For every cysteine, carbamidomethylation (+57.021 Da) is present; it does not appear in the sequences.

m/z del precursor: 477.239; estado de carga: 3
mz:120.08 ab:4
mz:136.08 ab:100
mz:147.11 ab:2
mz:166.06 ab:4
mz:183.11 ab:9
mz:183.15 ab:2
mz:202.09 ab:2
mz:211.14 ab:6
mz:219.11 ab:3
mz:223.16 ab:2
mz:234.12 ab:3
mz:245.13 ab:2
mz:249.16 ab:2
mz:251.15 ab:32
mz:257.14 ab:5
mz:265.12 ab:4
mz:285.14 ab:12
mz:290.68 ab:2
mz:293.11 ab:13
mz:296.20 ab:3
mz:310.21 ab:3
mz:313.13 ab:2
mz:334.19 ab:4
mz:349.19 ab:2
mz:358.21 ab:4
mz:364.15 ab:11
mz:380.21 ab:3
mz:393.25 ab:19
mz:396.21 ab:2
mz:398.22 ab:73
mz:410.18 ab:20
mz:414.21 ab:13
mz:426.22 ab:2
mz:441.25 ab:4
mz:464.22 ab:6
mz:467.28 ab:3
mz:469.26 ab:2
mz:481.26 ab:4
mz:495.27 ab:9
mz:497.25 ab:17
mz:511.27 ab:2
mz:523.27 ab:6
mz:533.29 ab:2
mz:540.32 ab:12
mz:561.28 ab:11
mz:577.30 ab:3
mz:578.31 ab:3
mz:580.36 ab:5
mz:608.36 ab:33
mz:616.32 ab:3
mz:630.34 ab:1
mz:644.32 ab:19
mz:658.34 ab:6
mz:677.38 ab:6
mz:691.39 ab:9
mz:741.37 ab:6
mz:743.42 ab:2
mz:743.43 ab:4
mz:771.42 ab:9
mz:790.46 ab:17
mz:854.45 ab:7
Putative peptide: YEALVNYIDAMK
Confidence: 99%
Mods: none | Molecular formula: C65H100N14O20S | Theoretical neutral mass: 1428.6959 Da | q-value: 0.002 | Source protein: Pyrimidodiazepine synthase-like (LOC113501099, A0A7E5WB72) | Measured neutral mass: 1428.695 Da
Fragment matches: imm(Y) = 136.08, y1 = 147.11, a2 = 265.12, b2 = 293.11, y3 = 349.19, b3 = 364.15, y4 = 464.22, y5 = 577.30

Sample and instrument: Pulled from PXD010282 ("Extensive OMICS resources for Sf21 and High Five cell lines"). Species in the dataset: Spodoptera frugiperda and Trichoplusia ni. Sample conditions: strain: High Five; material: cells; extract: tryptic peptides, high pH reversed-phase prefractionated; method: MaxQuant Andromeda peak list, HCD FTMS. For digestion, trypsin was used. Fragment peaks have been charge-reduced to 1+ wherever their charge could be determined.